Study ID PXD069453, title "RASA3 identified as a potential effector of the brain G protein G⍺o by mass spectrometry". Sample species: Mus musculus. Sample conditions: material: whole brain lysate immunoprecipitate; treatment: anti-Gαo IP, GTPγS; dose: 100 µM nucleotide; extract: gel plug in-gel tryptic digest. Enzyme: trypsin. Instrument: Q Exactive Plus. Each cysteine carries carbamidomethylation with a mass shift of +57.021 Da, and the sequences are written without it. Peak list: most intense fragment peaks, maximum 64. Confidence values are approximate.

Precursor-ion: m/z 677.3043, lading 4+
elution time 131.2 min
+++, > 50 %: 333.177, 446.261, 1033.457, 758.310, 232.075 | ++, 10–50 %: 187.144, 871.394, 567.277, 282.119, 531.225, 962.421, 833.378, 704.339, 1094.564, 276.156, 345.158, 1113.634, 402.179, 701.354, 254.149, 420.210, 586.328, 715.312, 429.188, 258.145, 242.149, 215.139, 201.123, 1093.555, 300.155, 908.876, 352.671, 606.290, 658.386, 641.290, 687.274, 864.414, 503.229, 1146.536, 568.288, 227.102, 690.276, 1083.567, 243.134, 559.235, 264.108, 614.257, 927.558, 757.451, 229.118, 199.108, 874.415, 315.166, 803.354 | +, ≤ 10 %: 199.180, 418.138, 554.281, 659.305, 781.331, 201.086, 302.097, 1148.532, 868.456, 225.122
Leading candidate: SGHFEQ(+0.98)AIKEGEDMIAEEHFGSEK (prob. 98%)
Modifications: deamidation on Q6; Calculated mass: 2705.1915 Da; Mass error: -1.3 ppm; Share of listed intensity explained: 40%; Bonds covered: 15 of 23; Protein's organism: Mus musculus; Measured neutral mass: 2705.188 Da
What each peak is:
- 258.145: y2-H2O
- 264.108: b3-H2O
- 276.156: y2
- 282.119: b3
- 302.097: internal GED
- 315.166: internal KEG
- 345.158: y9+++
- 352.671: y6++
- 420.210: y4
- 429.188: b4
- 567.277: y5
- 641.290: y22++++
- 687.274: b6
- 704.339: y6
- 715.312: b13++
- 758.310: b7
- 781.331: y14-NH3++
- 833.378: y7
- 871.394: b8
- 962.421: y8
- 1033.457: y9
- 1146.536: y10